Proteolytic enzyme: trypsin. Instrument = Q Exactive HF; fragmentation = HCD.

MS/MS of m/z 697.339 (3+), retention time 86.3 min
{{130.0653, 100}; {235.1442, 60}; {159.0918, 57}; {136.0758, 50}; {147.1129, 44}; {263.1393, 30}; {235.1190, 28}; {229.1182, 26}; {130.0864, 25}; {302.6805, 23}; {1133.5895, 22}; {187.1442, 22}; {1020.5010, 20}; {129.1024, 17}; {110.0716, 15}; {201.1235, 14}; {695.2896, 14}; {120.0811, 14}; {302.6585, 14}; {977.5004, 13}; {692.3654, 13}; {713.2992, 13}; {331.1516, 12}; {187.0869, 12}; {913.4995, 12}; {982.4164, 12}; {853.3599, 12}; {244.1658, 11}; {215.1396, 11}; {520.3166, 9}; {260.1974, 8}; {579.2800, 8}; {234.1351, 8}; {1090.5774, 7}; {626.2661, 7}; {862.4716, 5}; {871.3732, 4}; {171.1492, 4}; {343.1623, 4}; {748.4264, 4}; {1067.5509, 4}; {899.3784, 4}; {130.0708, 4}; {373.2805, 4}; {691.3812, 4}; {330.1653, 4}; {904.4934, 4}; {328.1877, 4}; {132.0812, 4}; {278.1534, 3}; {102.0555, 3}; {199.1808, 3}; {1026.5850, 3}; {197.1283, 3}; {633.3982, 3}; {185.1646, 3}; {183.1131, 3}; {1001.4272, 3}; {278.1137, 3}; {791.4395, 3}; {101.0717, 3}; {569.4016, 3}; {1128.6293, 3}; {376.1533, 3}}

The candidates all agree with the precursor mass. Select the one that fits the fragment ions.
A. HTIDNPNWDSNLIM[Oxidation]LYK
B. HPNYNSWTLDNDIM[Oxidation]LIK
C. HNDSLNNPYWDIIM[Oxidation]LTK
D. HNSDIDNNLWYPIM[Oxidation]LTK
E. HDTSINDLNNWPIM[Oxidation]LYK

Selected: B, HPNYNSWTLDNDIM[Oxidation]LIK.

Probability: 99%
Labelled peaks:
147.1129 y1
260.1974 y2
373.2805 y3
187.1442 y3++
520.3166 y4
633.3982 y5
748.4264 y6
862.4716 y7
977.5004 y8
1090.5774 y9
235.1190 b2
626.2661 b5
713.2992 b6
899.3784 b7
129.1024 y1-H2O
130.0864 y1-NH3
569.4016 y5-CH4SO
913.4995 y8-CH4SO
1026.5850 y9-CH4SO
331.1516 b3-H2O
695.2896 b6-H2O
982.4164 b8-H2O
197.1283 TL-H2O internal
201.1235 LD-CO internal
215.1396 TL internal
229.1182 LD internal
278.1137 NY internal
330.1653 TLD internal
343.1623 LDN internal
376.1533 DIM[Oxidation] internal
110.0716 imm(H)
136.0758 imm(Y)
159.0918 imm(W)